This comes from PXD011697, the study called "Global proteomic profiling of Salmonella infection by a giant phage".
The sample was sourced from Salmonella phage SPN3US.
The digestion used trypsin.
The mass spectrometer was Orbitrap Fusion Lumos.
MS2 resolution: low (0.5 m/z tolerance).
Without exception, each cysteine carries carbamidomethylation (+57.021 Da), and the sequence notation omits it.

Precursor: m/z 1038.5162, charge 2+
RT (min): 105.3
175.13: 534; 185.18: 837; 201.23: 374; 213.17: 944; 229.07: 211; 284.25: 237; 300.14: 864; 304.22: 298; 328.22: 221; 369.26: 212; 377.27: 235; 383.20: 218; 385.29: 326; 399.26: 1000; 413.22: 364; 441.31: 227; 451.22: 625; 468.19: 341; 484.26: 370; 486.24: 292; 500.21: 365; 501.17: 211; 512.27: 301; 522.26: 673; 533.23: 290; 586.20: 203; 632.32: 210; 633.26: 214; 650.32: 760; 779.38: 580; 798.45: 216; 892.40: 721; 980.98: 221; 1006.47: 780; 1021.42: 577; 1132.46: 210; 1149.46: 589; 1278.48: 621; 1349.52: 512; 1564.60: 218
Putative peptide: VLADLSQAEQELEQAFER
Conf.: 99%
Mods: none; Precursor mass error: +0.4 ppm; Backbone bonds with an ion: 15 of 17; Measured neutral mass: 2075.018 Da; Order not fixed by the main ion series: V1-L2, S6-Q7
Explained peaks:
y_1: 175.13
a_2: 185.18
b_2: 213.17
b_3: 284.25
y_2: 304.22
b_4: 399.26
y_3: 451.22
a_5: 484.26
b_5: 512.27
y_4: 522.26
y_5-H2O: 632.32
y_5-NH3: 633.26
y_5: 650.32
y_6: 779.38
b_8: 798.45
y_7: 892.40
y_8: 1021.42
y_9-NH3: 1132.46
y_9: 1149.46
y_10: 1278.48
y_11: 1349.52
y_13: 1564.60